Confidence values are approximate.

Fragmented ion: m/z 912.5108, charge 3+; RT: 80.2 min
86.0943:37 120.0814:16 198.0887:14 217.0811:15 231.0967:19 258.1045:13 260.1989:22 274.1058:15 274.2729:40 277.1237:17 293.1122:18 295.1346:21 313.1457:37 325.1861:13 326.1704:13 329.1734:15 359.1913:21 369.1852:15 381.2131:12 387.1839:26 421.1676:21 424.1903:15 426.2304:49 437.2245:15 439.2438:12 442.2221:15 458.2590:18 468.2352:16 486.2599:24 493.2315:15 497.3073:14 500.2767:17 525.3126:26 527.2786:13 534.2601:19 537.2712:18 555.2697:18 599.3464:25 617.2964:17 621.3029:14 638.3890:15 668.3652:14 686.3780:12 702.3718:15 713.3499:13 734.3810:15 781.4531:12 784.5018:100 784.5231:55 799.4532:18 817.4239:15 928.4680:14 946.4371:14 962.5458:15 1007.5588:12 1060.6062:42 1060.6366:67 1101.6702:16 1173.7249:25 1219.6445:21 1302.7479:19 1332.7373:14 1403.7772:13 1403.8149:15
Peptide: VSEGIISLYEQLTEIFEPSQLVLK (fairly high)
Modified residues: none
Molecular formula: C126H203N27O40
Intensity explained: 35%
Bonds covered: 11 of 23
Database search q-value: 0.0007
Taxon: Helicobacter pylori
Annotated peaks: imm L/I = 86.0943; imm F = 120.0814; y(2) = 260.1989; int(SEG) = 274.1058; b(5) = 486.2599; int(SLYE) = 493.2315; int(LYEQ) = 534.2601; b(6) = 599.3464; int(PSQLVL) = 638.3890; b(7)-H2O = 668.3652; b(7) = 686.3780; b(8)-H2O = 781.4531; y(7) = 784.5018; b(8) = 799.4532; b(9) = 962.5458; y(9) = 1060.6062; b(11) = 1219.6445; y(11) = 1302.7479; b(12) = 1332.7373; y(12) = 1403.7772

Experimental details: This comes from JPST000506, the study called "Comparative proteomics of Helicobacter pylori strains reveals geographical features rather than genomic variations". Experimental condition: organism: Helicobacter pylori. Digestion was done with trypsin.